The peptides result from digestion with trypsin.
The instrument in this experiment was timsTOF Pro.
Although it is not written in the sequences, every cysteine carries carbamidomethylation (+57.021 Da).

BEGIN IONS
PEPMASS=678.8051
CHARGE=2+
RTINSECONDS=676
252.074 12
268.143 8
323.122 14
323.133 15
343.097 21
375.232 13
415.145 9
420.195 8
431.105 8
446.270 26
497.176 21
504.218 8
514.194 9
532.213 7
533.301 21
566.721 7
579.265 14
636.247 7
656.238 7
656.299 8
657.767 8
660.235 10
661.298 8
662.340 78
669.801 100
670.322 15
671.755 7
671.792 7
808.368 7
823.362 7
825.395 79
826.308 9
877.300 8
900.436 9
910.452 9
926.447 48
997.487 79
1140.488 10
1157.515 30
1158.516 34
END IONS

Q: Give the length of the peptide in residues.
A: Length: 12 residues.

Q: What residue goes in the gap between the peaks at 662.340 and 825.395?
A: The spacing comes out at 163.055. That corresponds to tyrosine (Y), residue mass 163.063.

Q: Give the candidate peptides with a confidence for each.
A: QACATYESASLR, almost certain, 99%

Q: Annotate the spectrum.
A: 375.232 is y3, 446.270 is y4, 504.218 is a5, 532.213 is b5, 533.301 is y5, 579.265 is y10 2+, 662.340 is y6, 669.801 is precursor-H2O 2+, 808.368 is y7-NH3, 825.395 is y7, 926.447 is y8, 997.487 is y9, 1140.488 is y10-NH3, 1157.515 is y10, 1158.516 is y10 iso1

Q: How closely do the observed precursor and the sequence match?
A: The theoretical m/z is 678.8143, which gives an error of -13.5 ppm.

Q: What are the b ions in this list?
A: b5.

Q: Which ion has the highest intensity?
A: Peak m/z 669.801 -> precursor-H2O 2+: the whole peptide after loss of water.